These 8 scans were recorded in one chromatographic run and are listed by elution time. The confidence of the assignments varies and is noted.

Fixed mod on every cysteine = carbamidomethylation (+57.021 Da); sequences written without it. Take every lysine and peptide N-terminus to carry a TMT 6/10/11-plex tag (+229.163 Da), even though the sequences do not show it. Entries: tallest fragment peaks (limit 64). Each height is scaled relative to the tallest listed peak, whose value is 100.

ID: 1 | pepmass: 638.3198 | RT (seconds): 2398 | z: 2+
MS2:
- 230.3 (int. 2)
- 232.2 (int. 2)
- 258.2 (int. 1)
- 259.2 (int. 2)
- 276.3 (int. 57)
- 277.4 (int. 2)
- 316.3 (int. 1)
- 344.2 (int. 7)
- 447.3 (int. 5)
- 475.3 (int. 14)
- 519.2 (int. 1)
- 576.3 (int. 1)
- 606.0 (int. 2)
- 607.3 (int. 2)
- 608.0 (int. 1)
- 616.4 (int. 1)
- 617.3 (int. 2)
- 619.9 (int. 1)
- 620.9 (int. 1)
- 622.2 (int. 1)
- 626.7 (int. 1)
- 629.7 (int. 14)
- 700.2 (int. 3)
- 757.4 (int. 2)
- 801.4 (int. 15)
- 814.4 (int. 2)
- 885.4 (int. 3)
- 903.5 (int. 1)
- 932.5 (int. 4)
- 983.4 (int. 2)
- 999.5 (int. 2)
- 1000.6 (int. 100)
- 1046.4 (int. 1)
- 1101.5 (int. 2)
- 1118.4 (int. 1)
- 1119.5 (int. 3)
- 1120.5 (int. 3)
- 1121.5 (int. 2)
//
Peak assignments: y2 = 276.3 | b1 = 344.2 | a2 = 447.3 | b2 = 475.3 | prec-H2O 2+ = 629.7 | b4 = 700.2 | b5 = 757.4 | y8 = 801.4 | b6 = 814.4 | b7 = 885.4 | y9 = 932.5 | b8-NH3 = 983.4 | b8 = 1000.6 | b9 = 1101.5
Candidate sequences: {"NMPQGGADTR": "99%"}
Organism: Paratrimastix pyriformis

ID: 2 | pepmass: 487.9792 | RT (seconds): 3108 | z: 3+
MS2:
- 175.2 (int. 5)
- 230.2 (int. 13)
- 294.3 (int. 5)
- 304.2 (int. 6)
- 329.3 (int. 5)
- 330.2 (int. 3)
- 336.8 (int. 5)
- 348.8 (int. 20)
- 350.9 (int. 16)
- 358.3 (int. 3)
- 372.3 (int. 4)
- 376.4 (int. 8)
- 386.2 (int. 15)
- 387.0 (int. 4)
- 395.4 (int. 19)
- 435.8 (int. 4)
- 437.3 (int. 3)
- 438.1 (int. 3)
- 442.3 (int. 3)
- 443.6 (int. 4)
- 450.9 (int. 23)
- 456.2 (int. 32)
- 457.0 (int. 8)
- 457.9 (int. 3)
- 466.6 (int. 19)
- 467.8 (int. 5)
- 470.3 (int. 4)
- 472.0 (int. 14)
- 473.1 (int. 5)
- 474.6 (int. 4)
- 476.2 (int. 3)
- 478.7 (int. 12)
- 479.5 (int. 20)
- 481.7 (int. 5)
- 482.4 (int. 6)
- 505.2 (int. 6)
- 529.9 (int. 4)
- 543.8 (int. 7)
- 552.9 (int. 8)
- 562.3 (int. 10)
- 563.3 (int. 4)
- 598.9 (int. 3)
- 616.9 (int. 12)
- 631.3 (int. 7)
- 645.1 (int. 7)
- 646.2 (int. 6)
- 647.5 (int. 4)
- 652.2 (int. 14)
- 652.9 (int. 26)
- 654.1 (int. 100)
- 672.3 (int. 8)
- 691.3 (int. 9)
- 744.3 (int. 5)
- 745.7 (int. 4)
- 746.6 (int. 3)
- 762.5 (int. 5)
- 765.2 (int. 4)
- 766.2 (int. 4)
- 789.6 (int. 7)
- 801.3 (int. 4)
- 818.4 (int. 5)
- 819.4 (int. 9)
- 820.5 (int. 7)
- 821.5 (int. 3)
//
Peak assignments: b2 2+ = 350.9 | y1 = 376.4 | b3 2+ = 386.2 | b4 2+ = 450.9 | b5 2+ = 479.5 | y2 = 505.2 | y3 = 562.3 | y3 M+1 = 563.3 | y4 = 691.3
Candidate sequences: {"KLAEGEK": "90%"}
Organism: Paratrimastix pyriformis

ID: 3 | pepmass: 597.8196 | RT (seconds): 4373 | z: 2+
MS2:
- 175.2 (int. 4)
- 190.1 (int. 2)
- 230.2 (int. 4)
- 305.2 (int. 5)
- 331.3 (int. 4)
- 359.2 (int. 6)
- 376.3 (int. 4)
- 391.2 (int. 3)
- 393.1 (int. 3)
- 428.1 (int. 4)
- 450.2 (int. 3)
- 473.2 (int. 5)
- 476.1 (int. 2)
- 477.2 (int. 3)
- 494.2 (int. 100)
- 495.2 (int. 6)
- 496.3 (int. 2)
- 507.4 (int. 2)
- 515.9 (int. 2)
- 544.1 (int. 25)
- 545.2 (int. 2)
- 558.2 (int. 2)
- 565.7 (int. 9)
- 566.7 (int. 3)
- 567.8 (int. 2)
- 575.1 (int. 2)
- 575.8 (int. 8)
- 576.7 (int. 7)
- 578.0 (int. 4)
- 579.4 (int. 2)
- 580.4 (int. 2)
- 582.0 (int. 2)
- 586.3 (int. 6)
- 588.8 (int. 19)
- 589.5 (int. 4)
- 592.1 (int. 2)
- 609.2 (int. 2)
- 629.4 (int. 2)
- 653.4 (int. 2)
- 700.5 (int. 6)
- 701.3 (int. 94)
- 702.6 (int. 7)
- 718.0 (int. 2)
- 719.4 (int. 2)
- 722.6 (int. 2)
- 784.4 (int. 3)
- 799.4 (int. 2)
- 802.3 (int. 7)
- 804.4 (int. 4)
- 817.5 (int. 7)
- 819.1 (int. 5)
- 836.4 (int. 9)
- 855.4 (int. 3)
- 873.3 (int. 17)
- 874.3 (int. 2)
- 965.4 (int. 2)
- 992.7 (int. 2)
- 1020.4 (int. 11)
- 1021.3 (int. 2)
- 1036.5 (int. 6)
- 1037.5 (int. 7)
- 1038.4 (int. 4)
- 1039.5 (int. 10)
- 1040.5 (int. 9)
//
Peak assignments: y1 = 175.2 | a1 = 331.3 | b1 = 359.2 | y3 = 393.1 | b2 = 473.2 | y4-NH3 = 477.2 | y4 = 494.2 | y4 M+1 = 495.2 | a3 = 558.2 | b3 = 586.3 | prec-H2O 2+ = 588.8 | b4 = 701.3 | b5-H2O = 784.4 | b5 = 802.3 | y7 = 836.4 | b6-H2O = 855.4 | b6 = 873.3 | b6 M+1 = 874.3 | b7 = 1020.4 | b7 M+1 = 1021.3
Candidate sequences: {"ENIDTAFR": "99%"}
Organism: Paratrimastix pyriformis

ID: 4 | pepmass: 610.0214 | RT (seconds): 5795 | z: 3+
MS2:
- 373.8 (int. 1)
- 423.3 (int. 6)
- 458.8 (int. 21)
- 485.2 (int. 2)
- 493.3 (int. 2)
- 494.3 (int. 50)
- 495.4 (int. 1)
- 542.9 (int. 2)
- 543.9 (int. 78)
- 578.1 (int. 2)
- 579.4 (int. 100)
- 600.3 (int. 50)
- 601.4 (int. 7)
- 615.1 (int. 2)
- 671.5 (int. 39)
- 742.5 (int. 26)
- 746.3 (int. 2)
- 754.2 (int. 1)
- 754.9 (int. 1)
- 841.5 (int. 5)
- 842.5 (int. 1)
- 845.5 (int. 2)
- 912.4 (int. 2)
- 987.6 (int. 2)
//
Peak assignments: b7 2+ = 423.3 | b8 2+ = 458.8 | b9 2+ = 494.3 | b10 2+ = 543.9 | b11 2+ = 579.4 | y5 = 600.3 | y5 M+1 = 601.4 | y6 = 671.5 | y7 = 742.5 | y8 = 841.5 | y8 M+1 = 842.5
Candidate sequences: {"TAASSVVAAVAAPTVQR": "90%"}
Organism: Paratrimastix pyriformis

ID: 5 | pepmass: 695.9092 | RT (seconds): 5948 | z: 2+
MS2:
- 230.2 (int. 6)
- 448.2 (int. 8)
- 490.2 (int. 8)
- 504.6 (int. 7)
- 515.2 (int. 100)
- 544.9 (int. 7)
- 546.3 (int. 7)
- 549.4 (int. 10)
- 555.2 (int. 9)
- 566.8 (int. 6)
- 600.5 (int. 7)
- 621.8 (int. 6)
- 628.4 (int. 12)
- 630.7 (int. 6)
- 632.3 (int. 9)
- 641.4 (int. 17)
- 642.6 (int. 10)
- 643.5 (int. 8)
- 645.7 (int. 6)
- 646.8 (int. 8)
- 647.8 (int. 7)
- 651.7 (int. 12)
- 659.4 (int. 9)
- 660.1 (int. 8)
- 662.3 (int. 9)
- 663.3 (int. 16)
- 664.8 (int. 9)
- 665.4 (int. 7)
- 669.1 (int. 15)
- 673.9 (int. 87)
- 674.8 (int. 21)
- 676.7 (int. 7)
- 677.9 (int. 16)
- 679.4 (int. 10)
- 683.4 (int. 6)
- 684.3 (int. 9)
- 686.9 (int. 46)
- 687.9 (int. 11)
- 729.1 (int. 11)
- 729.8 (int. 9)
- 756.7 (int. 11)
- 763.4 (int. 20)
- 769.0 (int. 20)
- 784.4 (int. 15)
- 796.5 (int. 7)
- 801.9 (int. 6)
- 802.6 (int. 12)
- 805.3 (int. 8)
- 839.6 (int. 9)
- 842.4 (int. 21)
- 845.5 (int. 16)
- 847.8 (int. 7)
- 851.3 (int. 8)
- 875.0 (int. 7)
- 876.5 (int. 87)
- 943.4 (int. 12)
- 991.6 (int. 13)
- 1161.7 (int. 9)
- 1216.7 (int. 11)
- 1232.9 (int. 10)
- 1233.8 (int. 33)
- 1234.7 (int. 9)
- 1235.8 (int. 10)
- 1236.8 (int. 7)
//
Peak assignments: -
Candidate sequences: no reliable match

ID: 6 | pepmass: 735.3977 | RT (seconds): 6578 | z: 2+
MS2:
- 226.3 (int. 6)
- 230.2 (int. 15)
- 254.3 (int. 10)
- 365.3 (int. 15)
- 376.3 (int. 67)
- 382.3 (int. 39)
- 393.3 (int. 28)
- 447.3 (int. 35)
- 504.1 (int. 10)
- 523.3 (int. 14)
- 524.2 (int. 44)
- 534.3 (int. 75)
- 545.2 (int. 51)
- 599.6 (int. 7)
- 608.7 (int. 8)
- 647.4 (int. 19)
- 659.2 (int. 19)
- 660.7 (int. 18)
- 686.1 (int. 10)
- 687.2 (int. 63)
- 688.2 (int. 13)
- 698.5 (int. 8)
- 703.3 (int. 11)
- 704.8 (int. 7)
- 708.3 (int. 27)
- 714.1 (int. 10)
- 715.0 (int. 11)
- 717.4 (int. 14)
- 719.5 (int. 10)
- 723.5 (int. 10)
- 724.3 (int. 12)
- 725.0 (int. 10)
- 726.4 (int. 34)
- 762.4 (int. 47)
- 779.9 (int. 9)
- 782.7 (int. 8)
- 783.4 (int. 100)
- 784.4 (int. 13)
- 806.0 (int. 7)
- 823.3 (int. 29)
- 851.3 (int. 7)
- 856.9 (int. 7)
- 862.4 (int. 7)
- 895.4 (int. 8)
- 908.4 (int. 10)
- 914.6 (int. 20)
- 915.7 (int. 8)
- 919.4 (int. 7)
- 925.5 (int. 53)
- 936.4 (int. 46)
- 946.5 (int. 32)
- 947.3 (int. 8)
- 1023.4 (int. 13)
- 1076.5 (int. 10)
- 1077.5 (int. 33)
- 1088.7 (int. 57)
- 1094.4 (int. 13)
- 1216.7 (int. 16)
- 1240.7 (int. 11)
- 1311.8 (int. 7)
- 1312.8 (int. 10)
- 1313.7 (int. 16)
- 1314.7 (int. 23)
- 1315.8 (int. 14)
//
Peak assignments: a1 = 365.3 | y1 = 376.3 | b1 = 393.3 | y2 = 523.3 | b2 = 524.2 | a3 = 659.2 | b3 = 687.2 | b3 M+1 = 688.2 | prec-H2O 2+ = 726.4 | y4 = 783.4 | a5 = 919.4 | y5 = 946.5 | y5 M+1 = 947.3 | b6-H2O = 1076.5 | y6 = 1077.5 | b6 = 1094.4
Candidate sequences: {"YMYPYFK": "99%"}
Organism: Paratrimastix pyriformis

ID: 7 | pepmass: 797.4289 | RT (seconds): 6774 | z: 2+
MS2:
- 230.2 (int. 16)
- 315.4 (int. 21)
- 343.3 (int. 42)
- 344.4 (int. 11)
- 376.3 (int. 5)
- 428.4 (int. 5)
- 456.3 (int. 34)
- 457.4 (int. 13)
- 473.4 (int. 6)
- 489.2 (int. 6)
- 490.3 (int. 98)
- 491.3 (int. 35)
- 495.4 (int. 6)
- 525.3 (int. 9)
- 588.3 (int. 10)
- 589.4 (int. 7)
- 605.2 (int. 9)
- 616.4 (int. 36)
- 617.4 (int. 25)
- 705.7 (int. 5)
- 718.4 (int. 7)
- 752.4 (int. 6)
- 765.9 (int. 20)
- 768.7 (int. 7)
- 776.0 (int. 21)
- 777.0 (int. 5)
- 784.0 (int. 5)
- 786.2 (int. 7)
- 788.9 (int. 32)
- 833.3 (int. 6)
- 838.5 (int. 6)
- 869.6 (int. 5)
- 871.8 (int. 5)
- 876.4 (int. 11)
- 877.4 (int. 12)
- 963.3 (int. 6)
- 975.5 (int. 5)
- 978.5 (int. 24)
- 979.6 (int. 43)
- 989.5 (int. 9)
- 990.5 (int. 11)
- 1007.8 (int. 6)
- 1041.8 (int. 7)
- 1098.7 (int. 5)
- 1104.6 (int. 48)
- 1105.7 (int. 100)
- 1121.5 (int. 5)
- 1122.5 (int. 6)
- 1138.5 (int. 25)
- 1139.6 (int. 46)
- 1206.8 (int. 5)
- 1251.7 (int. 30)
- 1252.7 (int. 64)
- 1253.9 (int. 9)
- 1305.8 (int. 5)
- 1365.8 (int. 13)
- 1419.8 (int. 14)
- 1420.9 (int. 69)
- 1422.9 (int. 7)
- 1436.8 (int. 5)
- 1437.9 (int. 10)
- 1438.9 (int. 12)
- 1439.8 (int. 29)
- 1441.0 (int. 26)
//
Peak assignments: a1 = 315.4 | b1 = 343.3 | a2 = 428.4 | b2 = 456.3 | b2 M+1 = 457.4 | y4-NH3 = 473.4 | y4 = 490.3 | y4 M+1 = 491.3 | a3 = 588.3 | y5 = 605.2 | b3 = 616.4 | y6 = 718.4 | prec-H2O 2+ = 788.9 | b5 = 876.4 | y8 = 978.5 | b6 = 989.5 | b7 = 1104.6 | y9-NH3 = 1121.5 | y9 = 1138.5 | y10 = 1251.7 | b10 = 1419.8
Candidate sequences: {"IICPYLDTVDR": "99%"}
Organism: Paratrimastix pyriformis

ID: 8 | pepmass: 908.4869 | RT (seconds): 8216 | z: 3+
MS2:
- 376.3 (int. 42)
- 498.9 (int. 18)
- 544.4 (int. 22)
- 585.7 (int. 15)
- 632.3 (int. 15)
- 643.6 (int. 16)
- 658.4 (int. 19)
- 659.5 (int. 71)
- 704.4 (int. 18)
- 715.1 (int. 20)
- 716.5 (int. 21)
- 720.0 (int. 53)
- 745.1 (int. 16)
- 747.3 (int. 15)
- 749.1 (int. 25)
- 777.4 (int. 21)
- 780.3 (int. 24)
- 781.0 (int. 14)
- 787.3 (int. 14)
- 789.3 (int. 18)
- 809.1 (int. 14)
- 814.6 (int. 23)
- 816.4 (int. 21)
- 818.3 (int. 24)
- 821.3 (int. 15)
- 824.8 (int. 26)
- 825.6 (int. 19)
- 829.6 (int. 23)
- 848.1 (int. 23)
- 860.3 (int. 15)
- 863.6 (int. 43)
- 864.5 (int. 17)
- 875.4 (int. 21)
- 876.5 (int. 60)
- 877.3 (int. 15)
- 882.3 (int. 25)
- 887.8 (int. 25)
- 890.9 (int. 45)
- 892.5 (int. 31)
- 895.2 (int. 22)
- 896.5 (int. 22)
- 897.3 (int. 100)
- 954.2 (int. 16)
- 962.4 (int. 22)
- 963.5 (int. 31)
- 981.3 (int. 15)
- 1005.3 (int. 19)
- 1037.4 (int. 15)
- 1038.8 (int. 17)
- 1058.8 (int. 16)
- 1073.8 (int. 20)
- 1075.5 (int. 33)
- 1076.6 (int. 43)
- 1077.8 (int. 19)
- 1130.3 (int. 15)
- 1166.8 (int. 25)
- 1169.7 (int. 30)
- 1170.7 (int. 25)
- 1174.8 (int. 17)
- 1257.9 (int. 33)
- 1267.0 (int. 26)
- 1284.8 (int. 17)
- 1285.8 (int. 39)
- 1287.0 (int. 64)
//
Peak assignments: y1 = 376.3 | y3-H2O = 544.4 | y4 = 659.5 | y12 2+ = 720.0 | b7 = 1075.5 | y9 = 1169.7 | y9 M+1 = 1170.7 | b20 2+ = 1174.8 | b9 = 1285.8
Candidate sequences: {"FAWDPTQPLPATPVADQPDAK": "85%"}
Organism: Paratrimastix pyriformis

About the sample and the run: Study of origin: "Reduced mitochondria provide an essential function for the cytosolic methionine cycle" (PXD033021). Source species: Paratrimastix pyriformis. The study maps the subcellular proteome of the free-living anaerobic flagellate Paratrimastix pyriformis, which has reduced mitochondria, using LOPIT. Differential centrifugation fractions were TMT-labelled, pooled into one multiplex and split into high-pH reversed-phase fractions, to assign proteins to organelles including those of one-carbon folate metabolism. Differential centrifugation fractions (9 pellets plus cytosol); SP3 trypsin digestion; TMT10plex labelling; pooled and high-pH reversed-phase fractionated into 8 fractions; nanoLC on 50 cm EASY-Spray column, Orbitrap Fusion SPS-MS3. Recorded for this sample: material: cells; tmt channels: differential centrifugation subcellular fractions (LOPIT). The digest was prepared with trypsin. Mass spectrometer: Orbitrap Fusion. Fragmentation method: CID. MS2 resolution: low (0.5 m/z tolerance).